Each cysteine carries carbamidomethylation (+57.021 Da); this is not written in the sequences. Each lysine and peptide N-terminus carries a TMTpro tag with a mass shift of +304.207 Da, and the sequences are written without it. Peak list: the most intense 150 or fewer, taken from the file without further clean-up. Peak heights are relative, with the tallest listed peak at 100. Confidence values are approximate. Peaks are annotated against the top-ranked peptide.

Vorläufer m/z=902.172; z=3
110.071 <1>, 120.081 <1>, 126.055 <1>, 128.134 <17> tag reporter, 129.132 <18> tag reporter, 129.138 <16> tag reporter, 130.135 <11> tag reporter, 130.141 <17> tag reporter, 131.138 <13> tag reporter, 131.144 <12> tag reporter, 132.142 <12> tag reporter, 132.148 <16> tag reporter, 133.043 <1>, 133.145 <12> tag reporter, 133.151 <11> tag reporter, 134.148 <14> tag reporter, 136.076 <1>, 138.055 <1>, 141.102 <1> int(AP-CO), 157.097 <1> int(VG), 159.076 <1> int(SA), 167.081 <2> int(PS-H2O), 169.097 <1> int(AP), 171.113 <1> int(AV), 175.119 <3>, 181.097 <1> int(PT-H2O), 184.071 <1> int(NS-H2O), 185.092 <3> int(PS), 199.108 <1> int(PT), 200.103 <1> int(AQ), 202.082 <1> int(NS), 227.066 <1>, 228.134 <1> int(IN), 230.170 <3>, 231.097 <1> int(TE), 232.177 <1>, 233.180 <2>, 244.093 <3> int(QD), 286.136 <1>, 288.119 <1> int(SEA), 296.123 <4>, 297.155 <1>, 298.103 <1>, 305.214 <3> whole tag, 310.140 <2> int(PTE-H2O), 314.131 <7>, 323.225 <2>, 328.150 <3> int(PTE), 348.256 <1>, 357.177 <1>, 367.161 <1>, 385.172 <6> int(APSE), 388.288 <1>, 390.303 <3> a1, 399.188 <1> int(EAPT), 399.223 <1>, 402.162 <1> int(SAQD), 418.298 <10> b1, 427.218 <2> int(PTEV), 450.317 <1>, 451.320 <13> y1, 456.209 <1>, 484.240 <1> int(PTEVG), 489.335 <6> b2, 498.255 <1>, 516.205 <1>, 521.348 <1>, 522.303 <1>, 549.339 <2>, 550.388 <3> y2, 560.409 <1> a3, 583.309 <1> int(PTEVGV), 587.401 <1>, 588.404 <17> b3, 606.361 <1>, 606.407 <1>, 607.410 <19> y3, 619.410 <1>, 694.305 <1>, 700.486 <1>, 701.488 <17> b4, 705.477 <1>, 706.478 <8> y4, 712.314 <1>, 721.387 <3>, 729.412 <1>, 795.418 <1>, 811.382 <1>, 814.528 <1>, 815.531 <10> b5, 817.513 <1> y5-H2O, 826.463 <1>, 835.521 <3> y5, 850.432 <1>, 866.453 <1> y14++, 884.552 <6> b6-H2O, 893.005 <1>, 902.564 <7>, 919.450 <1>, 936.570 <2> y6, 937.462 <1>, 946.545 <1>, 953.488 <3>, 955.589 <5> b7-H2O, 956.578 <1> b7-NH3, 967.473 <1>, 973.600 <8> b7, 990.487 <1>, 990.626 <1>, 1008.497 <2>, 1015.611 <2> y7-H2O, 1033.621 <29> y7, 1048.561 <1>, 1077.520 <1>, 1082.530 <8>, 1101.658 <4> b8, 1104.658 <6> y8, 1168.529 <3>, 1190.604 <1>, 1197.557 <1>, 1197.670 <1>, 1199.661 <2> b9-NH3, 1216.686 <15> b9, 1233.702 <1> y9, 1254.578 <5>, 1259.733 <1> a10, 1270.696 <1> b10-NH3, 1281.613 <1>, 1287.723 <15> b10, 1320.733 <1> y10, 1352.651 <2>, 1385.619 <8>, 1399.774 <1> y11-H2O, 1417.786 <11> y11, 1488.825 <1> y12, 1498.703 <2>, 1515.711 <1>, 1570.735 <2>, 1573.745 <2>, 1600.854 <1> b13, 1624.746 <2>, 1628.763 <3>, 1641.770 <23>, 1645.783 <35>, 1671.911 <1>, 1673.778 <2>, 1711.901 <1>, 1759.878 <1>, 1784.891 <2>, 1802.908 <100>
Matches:
  IAVINSAQDAPSEAPTEVGVK (firm, 99%)
Modifications: only the fixed ones
Organism: Rattus norvegicus
Neutral mass: 2703.494 Da
Order not shown by the fragments: S6-A7

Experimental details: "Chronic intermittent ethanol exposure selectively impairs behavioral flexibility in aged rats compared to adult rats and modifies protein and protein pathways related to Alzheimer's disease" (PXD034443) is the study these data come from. This sample is of Rattus norvegicus origin. The sample: material: hippocampus; time: aged (70 weeks old at start); tmt mix: ethanol gavage and water gavage rats; fraction: 1. enzyme=trypsin. Acquired on Q Exactive HF.